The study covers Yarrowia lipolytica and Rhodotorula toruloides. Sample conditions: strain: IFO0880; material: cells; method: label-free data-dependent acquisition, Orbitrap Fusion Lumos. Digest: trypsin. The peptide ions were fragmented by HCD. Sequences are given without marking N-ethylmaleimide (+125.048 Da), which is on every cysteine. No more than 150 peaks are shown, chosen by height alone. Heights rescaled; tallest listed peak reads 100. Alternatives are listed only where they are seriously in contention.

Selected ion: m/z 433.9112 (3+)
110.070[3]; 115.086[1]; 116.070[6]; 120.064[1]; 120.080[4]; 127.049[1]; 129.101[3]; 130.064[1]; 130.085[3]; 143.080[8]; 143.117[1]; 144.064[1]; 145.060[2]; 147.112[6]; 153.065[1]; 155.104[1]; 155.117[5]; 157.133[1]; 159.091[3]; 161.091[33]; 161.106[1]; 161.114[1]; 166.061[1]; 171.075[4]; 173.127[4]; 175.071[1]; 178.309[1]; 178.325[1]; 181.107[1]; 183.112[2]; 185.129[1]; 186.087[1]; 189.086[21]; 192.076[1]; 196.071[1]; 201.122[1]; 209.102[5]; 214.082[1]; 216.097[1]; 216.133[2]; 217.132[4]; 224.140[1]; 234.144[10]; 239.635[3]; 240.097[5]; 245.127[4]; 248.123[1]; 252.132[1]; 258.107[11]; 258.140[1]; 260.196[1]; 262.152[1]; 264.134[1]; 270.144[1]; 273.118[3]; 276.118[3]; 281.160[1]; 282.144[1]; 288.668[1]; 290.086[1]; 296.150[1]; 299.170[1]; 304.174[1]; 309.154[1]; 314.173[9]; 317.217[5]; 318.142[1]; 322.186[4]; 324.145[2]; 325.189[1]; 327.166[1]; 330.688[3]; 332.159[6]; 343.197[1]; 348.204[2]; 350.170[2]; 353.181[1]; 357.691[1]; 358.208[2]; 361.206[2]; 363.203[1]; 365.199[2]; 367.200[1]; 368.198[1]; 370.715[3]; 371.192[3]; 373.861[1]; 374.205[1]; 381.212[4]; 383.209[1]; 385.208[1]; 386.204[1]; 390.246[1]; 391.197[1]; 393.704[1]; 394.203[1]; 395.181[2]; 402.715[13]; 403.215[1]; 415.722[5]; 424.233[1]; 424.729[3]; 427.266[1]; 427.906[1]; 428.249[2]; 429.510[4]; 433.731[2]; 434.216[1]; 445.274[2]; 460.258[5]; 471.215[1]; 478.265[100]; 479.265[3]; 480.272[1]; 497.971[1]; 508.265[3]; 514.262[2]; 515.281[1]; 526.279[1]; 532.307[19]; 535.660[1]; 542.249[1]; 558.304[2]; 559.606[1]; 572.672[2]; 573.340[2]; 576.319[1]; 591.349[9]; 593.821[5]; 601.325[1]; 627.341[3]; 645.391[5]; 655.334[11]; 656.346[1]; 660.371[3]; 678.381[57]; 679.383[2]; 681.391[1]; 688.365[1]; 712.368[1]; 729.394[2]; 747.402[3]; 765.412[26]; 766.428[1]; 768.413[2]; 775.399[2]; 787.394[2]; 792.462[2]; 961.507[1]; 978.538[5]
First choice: LAHWFLSQGIK [firm, 99%]
Mass error: -1.4 ppm
Share of listed intensity explained: 17%
Backbone bonds with an ion: 10 of 10
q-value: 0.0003
Neutral mass: 1298.712 Da
Order taken from the database: none
What each peak is: 110.070 = H immonium; 120.080 = F immonium; 129.101 = y1-H2O; 130.085 = y1-NH3; 147.112 = y1; 157.133 = a2; 159.091 = W immonium; 185.129 = b2; 260.196 = y2; 304.174 = b3-H2O; 317.217 = y3; 322.186 = b3; 427.266 = y4-H2O; 427.906 = precursor-H2O^3; 428.249 = y4-NH3; 445.274 = y4; 480.272 = a4; 508.265 = b4; 515.281 = y5-NH3; 532.307 = y5; 558.304 = y9^2; 593.821 = y10^2; 627.341 = a5; 645.391 = y6; 655.334 = b5; 768.413 = b6; 792.462 = y7; 961.507 = y8-NH3; 978.538 = y8